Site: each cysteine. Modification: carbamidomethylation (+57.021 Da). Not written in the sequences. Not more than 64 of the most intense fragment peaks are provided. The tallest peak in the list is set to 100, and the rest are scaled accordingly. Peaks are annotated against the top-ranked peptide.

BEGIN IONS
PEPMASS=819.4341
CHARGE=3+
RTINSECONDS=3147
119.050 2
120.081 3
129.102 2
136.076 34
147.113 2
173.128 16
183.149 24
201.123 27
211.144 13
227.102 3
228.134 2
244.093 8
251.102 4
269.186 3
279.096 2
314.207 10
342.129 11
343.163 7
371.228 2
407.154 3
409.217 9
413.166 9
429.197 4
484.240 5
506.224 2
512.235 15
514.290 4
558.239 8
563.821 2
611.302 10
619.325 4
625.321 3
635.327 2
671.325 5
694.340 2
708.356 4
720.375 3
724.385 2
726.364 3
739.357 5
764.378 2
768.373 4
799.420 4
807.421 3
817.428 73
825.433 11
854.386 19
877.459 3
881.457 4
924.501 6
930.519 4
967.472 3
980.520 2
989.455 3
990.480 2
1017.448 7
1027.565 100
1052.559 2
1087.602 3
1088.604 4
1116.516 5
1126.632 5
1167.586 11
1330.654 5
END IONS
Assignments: {"147.113": "y1", "619.325": "y5", "720.375": "y6", "817.428": "y7", "409.217": "y7^2", "930.519": "y8", "1027.565": "y9", "514.290": "y9^2", "1126.632": "y10", "563.821": "y10^2", "201.123": "b2", "314.207": "b3", "726.364": "b7", "825.433": "b8", "924.501": "b9", "1052.559": "b10", "1167.586": "b11", "1330.654": "b12", "129.102": "y1-H2O", "371.228": "y3-H2O", "799.420": "y7-H2O", "708.356": "b7-H2O", "807.421": "b8-H2O", "173.128": "a2", "183.149": "internal-LP-CO", "211.144": "internal-LP", "227.102": "internal-PE", "228.134": "internal-VQ", "244.093": "internal-QD", "251.102": "internal-DY-CO", "279.096": "internal-DY", "342.129": "internal-PED", "343.163": "internal-VQD", "407.154": "internal-QDY", "413.166": "internal-PEDA", "429.197": "internal-PTTE", "506.224": "internal-VQDY", "512.235": "internal-PEDAV", "558.239": "internal-PTTEE", "611.302": "internal-PEDAVV", "671.325": "internal-PTTEEL", "136.076": "immonium Y"}
First choice: SLLPEDAVVQDYVPIPTTEELK
Est. probability: 99%
Precursor error: +2.9 ppm
Share of listed intensity explained: 85%
Measured neutral mass: 2455.280 Da
Residues the ladder does not order: S1-L2, P4-A7, T18-L21

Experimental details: The sample was obtained from Homo sapiens. Acquired with HCD fragmentation.